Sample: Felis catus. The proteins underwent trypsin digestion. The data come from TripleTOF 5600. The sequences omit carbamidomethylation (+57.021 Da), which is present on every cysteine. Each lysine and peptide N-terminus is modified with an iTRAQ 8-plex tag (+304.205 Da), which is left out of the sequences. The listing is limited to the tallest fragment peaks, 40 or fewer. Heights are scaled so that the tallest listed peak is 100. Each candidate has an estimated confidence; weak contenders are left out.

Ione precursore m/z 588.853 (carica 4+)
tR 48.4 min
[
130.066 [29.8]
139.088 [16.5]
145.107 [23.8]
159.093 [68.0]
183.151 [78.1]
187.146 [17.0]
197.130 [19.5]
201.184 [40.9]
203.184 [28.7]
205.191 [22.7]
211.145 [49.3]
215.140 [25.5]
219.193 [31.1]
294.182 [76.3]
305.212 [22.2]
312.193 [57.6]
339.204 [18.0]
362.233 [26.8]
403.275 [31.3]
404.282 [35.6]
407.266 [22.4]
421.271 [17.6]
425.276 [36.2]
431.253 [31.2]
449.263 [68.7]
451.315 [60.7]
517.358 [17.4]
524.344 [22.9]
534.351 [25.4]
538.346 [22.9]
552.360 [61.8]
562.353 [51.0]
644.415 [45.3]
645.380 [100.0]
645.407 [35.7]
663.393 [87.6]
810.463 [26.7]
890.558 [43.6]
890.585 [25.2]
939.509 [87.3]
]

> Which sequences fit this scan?
GSLTFEPLTLVPIQTK, confident, 99%

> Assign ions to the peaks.
211.145 internal PL, 215.140 internal LT, 305.212 cleaved tag, 362.233 b1, 421.271 a2, 425.276 internal PLTL, 431.253 b2-H2O, 449.263 b2, 451.315 y1, 524.344 internal PLTLV, 534.351 a3, 552.360 y2, 562.353 b3, 645.380 b4-H2O, 663.393 b4, 810.463 b5, 890.558 y5, 939.509 b6

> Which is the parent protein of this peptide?
X-prolyl aminopeptidase 1 (XPNPEP1, A0ABI7W044), residues 603 to 618.